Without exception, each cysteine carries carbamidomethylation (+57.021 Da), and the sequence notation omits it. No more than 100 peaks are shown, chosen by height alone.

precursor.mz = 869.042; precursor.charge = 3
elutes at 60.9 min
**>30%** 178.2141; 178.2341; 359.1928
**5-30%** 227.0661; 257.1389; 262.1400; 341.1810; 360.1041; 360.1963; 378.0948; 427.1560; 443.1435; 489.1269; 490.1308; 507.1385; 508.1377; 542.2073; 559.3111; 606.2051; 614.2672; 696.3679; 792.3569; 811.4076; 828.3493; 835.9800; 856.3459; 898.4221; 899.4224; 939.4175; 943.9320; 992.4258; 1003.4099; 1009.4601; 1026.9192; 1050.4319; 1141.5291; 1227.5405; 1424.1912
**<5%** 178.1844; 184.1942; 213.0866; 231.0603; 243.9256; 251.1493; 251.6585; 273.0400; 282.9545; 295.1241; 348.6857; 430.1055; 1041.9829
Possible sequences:
* (ac)-SDDM(ox)VLHFSSNSSNQSDHSLPDK (confidence 0.99)
Chemical formula: C106H161N31O44S
Share of listed intensity explained: 50%
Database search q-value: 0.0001
Precursor neutral mass: 2604.104 Da
Residues whose order the peaks leave open: S1-D3, S9-S12, S13-Q15, S19-L20, D22-K23
Ion assignments: 227.0661 -> b2-18 | 262.1400 -> y2 | 341.1810 -> y3-18 | 348.6857 -> y6^2 | 359.1928 -> y3 | 360.1041 -> b3 | 360.1963 -> internal-M(ox)VL | 378.0948 -> internal-DDM(ox) | 427.1560 -> internal-SDHS | 443.1435 -> b4-64 | 489.1269 -> b4-18 | 490.1308 -> b4-18 M+1 | 507.1385 -> b4 | 508.1377 -> b4 M+1 | 542.2073 -> b5-64 | 559.3111 -> y5 | 606.2051 -> b5 | 696.3679 -> y6 | 792.3569 -> b7-64 | 811.4076 -> y7 | 856.3459 -> b7 | 898.4221 -> y8 | 899.4224 -> y8 M+1 | 939.4175 -> b8-64 | 943.9320 -> y17^2 | 1003.4099 -> b8 | 1009.4601 -> y9-17 | 1227.5405 -> y11

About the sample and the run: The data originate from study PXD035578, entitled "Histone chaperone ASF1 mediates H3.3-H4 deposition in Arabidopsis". Species: Arabidopsis thaliana. Recorded for this sample: strain: Col-0; method: IP-MS, 140 min gradient, Orbitrap. The enzyme used for digestion was trypsin. Ion dissociation was performed by HCD.